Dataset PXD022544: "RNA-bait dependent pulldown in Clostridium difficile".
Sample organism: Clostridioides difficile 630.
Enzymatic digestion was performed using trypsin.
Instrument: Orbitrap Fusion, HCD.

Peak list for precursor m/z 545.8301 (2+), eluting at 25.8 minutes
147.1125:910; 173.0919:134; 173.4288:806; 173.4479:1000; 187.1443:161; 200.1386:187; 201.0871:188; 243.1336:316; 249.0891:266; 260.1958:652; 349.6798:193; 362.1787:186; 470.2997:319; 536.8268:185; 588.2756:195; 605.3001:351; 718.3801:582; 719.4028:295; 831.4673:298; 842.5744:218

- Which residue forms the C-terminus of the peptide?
  Lysine [K].

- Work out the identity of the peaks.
  m/z 147.1125: y1 +K
m/z 260.1958: y2 +I
m/z 842.5744: y7
m/z 249.0891: b2 +M(ox)T
m/z 362.1787: b3 +I
m/z 605.3001: b5 +KD
m/z 718.3801: b6 +I
m/z 831.4673: b7 +I
m/z 588.2756: b5-NH3
m/z 536.8268: precursor-H2O²⁺
m/z 470.2997: internal IKDI

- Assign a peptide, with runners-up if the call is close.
  M(ox)TIKDIIIK (99%)

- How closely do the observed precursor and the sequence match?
  Computed m/z 545.8307, giving -1.0 ppm error.

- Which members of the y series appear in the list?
  y1, y2 and y7.